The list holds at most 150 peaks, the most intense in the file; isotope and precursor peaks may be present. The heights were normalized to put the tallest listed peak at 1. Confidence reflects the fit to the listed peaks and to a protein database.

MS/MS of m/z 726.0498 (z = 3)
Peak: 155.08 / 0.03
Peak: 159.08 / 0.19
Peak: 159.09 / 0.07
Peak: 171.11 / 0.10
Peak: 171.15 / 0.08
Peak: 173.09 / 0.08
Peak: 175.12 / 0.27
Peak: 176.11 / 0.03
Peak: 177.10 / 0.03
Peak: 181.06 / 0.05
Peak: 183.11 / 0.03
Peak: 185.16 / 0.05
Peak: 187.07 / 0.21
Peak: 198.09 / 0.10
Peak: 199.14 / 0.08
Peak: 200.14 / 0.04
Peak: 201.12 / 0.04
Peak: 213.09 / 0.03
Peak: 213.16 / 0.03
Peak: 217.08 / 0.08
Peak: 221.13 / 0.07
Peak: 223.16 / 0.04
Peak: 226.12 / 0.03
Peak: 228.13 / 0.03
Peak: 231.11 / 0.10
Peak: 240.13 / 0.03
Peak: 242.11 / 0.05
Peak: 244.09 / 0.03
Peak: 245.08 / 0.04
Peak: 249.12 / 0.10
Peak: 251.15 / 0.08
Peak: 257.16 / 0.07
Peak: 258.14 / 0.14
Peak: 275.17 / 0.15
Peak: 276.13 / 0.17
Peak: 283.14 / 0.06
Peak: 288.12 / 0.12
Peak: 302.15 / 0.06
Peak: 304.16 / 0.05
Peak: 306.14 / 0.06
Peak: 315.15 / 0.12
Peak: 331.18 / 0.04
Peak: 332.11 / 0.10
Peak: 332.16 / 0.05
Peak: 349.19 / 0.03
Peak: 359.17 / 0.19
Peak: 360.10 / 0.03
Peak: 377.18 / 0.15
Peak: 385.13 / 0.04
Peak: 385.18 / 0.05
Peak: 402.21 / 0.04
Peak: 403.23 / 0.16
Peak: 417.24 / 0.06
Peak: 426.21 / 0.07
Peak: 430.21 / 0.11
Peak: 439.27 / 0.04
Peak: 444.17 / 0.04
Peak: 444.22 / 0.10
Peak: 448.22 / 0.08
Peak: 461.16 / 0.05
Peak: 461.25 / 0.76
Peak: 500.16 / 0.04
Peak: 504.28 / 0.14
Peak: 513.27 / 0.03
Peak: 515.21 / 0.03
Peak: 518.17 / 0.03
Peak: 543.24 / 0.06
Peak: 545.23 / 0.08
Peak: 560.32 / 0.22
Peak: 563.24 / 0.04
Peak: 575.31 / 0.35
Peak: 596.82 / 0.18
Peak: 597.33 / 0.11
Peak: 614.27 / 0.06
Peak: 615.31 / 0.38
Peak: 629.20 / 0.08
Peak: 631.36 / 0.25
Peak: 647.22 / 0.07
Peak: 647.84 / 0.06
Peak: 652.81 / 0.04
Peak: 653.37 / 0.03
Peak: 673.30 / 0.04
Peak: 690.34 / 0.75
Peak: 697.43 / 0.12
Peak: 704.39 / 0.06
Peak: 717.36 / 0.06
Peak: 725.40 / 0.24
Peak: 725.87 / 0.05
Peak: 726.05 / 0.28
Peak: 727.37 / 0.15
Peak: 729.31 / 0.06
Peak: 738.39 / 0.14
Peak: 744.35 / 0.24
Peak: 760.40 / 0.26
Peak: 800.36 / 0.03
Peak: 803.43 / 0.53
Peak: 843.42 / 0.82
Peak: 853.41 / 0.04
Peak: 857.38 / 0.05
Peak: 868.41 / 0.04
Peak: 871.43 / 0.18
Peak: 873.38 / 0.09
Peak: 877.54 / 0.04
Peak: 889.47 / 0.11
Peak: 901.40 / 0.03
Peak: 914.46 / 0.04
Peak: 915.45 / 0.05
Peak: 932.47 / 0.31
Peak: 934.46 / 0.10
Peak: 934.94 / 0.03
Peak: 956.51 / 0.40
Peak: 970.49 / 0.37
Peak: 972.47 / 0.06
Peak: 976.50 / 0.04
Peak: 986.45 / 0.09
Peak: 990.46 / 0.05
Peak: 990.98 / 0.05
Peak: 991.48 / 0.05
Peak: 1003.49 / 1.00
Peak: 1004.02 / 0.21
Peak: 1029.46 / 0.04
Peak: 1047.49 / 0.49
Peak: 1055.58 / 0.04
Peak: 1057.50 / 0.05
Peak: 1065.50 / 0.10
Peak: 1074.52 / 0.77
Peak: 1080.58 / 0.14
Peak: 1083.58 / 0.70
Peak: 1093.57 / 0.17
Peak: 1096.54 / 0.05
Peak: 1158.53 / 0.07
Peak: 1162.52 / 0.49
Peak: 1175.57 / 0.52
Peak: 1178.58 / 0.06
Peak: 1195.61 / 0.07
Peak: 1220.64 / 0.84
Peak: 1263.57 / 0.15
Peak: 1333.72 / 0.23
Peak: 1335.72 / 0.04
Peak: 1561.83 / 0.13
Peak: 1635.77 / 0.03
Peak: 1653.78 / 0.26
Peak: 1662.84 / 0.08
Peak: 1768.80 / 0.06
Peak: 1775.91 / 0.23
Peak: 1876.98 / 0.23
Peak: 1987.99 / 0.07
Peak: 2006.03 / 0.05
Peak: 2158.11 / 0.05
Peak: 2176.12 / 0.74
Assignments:
ion	m/z
y(1)	175.12
y(3)	403.23
y(5)	615.31
y(6)	744.35
y(7)	843.42
y(8)	956.51
y(9)	1093.57
y(14)	1662.84
y(16)	1876.98
y(17)	2006.03
b(2)	171.11
b(9)	970.49
b(10)	1083.58
b(11)	1220.64
b(12)	1333.72
b(14)	1561.83
a(10)	1055.58
p³⁺	726.05
Sequences that fit:
1. AVETINRGEIHIVEPDLDR: confident, 99%
Molecular formula: C93H154N28O32; Calculated monoisotopic mass: 2175.1284 Da; Mass error: -0.4 ppm; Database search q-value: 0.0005; Stretches of unproven order: A1-V2, T4-I5, N6-E9, P15-D16, L17-D18

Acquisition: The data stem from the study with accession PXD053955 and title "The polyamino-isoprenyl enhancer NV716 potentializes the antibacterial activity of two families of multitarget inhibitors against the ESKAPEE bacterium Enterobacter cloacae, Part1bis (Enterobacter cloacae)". Sample: Enterobacter cloacae. Recorded for this sample: strain: ATCC 23355; material: cell lysate; extract: streptavidin enrichment of click-labelled proteins. Proteins were subjected to digestion with trypsin. The measurements were made on Q Exactive Plus. Charge deconvolution was applied to those fragments whose charge was readable.